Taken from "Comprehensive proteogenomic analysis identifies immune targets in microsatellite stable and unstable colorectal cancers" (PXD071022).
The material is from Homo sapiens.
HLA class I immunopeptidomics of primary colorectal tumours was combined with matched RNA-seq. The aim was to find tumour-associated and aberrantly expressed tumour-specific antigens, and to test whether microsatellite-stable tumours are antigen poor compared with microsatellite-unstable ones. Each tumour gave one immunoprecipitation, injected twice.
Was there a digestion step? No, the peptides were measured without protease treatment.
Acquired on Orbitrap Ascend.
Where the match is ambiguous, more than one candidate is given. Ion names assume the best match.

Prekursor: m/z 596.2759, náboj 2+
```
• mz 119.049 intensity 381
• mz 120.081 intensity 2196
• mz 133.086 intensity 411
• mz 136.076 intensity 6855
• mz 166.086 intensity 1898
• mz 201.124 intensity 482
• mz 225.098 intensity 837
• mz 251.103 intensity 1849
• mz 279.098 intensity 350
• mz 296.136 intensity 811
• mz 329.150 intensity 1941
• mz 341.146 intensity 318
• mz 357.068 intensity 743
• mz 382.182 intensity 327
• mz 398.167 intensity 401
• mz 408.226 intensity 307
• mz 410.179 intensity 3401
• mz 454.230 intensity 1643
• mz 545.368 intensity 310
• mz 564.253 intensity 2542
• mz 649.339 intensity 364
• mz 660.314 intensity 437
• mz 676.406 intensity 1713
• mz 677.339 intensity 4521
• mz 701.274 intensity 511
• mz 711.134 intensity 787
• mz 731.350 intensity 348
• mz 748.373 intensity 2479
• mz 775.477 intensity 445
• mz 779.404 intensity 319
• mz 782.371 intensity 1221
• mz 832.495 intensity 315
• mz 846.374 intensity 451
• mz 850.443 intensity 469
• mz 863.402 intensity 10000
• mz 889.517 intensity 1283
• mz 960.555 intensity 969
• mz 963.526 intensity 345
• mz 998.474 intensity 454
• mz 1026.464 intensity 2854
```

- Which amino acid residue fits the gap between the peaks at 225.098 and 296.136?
  That is a gap of 71.038, so it matches alanine (A) (residue mass 71.037).

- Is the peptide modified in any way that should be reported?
  The answer is no.

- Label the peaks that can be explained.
  166.086  y1+
329.150  y2+
782.371  y7+
225.098  b2+
296.136  b3+
410.179  b4+
564.253  b6+
677.339  b7+
748.373  b8+
863.402  b9+
1026.464  b10+
660.314  b7-NH3+
731.350  b8-NH3+
846.374  b9-NH3+
382.182  a4+
649.339  a7+
998.474  a10+
251.103  internal DY-CO
279.098  internal DY
454.230  internal PGLAD
120.081  imm(F)
136.076  imm(Y)

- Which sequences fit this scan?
  SHANPGLADYF (firm)